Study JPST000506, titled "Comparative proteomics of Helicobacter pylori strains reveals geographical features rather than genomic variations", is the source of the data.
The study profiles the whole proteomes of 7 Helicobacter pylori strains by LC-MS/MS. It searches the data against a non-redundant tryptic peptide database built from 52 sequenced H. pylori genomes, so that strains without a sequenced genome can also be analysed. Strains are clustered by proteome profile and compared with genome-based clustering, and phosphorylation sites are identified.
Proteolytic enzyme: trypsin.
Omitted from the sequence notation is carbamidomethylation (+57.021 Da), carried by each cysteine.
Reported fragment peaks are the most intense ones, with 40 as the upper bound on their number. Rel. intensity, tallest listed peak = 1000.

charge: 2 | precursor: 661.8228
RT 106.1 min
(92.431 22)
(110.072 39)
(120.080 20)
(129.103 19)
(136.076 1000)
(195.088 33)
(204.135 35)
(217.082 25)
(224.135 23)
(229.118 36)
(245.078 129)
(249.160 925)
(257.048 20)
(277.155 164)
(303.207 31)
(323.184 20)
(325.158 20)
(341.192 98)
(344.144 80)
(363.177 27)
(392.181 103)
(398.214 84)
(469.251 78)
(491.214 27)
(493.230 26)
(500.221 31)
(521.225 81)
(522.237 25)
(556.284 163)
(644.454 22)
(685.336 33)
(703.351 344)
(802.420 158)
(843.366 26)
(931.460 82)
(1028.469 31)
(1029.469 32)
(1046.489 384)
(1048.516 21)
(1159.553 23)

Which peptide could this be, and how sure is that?
YIDEVFSAGHGK
Confidence: 99%

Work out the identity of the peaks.
110.072 = imm H; 120.080 = imm F; 129.103 = y1-H2O+; 136.076 = imm Y; 195.088 = internal GH; 204.135 = y2+; 217.082 = internal DE-CO; 229.118 = internal ID; 245.078 = internal DE; 249.160 = a2+; 277.155 = b2+; 323.184 = y3-H2O+; 341.192 = y3+; 344.144 = internal DEV; 392.181 = b3+; 398.214 = y4+; 469.251 = y5+; 491.214 = internal DEVF; 493.230 = a4+; 521.225 = b4+; 556.284 = y6+; 685.336 = y7-H2O+; 703.351 = y7+; 802.420 = y8+; 931.460 = y9+; 1028.469 = y10-H2O+; 1029.469 = y10-NH3+; 1046.489 = y10+

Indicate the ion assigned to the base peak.
m/z 136.076 is labelled imm Y, which refers to the immonium ion of tyrosine.

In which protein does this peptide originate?
NADPH quinone reductase MdaB (AA973_03455, A0A1A9H8E0, Helicobacter pylori), residues 81 to 92; the same sequence is also encoded elsewhere (other genes: 7).